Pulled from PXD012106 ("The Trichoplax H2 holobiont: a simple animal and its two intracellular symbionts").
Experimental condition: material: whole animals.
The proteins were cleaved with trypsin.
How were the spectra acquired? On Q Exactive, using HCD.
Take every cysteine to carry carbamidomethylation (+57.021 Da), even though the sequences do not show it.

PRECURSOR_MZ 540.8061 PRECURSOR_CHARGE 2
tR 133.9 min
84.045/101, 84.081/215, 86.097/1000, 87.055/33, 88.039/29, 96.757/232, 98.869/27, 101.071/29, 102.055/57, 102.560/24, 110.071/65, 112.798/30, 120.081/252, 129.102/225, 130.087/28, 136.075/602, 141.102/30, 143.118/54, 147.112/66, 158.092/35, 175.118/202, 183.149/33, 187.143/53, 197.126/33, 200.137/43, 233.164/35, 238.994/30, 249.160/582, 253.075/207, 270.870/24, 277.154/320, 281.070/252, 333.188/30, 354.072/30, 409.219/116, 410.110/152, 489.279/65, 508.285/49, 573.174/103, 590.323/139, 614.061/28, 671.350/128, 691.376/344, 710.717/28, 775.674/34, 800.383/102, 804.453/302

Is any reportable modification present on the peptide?
No modification to report.

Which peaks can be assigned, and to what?
| m/z | ion |
|---|---|
| 175.118 | y1 +R |
| 333.188 | y3 +SA |
| 489.279 | y5 +GV |
| 590.323 | y6 +T |
| 691.376 | y7 +T |
| 804.453 | y8 +I |
| 277.154 | b2 +YL |
| 158.092 | y1-NH3 |
| 249.160 | a2 |
| 86.097 | imm(L/I) |
| 136.075 | imm(Y) |

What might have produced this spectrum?
1. YLITTGVSAR (0.99)